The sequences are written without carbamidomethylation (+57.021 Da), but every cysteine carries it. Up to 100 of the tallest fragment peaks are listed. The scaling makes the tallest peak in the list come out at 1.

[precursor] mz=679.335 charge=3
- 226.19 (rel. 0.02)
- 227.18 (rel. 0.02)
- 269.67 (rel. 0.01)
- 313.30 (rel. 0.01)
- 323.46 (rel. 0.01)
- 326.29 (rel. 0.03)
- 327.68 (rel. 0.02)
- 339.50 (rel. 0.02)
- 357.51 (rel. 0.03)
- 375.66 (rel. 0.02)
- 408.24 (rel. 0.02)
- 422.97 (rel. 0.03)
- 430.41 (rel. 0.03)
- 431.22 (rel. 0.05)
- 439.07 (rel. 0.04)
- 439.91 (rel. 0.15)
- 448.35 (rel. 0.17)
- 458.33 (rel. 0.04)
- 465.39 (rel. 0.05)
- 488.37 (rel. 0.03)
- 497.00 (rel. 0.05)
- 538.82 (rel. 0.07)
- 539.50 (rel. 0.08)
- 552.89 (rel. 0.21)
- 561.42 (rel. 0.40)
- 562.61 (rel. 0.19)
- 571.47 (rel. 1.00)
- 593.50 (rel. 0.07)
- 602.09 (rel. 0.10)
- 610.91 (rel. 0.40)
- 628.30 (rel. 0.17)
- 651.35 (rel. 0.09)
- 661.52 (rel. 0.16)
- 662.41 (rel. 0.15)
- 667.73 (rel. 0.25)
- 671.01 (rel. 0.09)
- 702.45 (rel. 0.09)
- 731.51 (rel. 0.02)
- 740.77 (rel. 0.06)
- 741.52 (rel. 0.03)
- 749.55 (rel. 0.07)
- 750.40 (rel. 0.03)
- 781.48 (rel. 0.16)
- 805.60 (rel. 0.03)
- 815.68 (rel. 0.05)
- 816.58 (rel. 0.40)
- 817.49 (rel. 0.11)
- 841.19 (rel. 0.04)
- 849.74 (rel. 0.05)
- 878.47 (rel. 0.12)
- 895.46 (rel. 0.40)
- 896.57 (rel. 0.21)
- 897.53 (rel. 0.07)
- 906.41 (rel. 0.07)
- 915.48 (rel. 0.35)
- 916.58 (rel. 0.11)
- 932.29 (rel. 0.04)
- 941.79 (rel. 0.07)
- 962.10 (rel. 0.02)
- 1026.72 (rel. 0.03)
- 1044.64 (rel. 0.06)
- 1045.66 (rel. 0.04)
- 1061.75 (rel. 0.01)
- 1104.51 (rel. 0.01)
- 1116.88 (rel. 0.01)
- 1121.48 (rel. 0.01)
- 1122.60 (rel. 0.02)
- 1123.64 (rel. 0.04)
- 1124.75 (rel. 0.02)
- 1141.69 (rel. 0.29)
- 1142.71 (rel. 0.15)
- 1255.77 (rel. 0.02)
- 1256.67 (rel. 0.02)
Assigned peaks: 226.19 y2 +AK[+8.0142]; 539.50 y5 +EAL; 702.45 y6 +Y; 816.58 y7 +N; 915.48 y8 +V; 458.33 y8 2+; 1044.64 y9 +E; 1141.69 y10 +P; 571.47 y10 2+; 1255.77 y11 +N; 628.30 y11 2+; 465.39 b5; 781.48 b8 +TSQ; 895.46 b9 +N; 497.00 b10 2+ +P; 1121.48 b11 +E; 561.42 b11 2+; 610.91 b12 2+ +V; 667.73 b13 2+ +N; 749.55 b14 2+ +Y; 1123.64 y10-H2O; 878.47 b9-NH3; 602.09 b12-H2O 2+; 448.35 b9 2+ or b5-NH3; 817.49 y7 M+1; 896.57 b9 M+1; 916.58 y8 M+1; 1045.66 y9 M+1; 1124.75 y10-H2O M+1; 1142.71 y10 M+1; 1256.67 y11 M+1
Best candidate: GGNHVTSQNPEVNYEALAK[+8.0142]
Chance of being right: 99%
Mods: a heavy SILAC label on K19; Formula: C80[13C]6H134N24[15N]2O31; Share of listed intensity explained: 71%; Backbone bonds with an ion: 9 of 18; Organism: Staphylococcus aureus; Measured neutral mass: 2034.983 Da; Residues whose order the peaks leave open: G1-V5, T6-Q8, E15-L17, A18-K19

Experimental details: Organism of origin: Staphylococcus aureus subsp. aureus str. Newman. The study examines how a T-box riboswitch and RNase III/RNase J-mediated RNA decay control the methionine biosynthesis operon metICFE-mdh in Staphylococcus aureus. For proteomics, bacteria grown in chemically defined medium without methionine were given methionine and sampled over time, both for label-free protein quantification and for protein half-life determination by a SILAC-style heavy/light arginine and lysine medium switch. Experimental condition: strain: Newman; material: cells; medium: chemically defined medium without methionine; treatment: methionine addition after methionine deprivation; dose: 10 mM methionine. For digestion, trypsin was used. The fragment scans are low resolution (about ±0.5 m/z).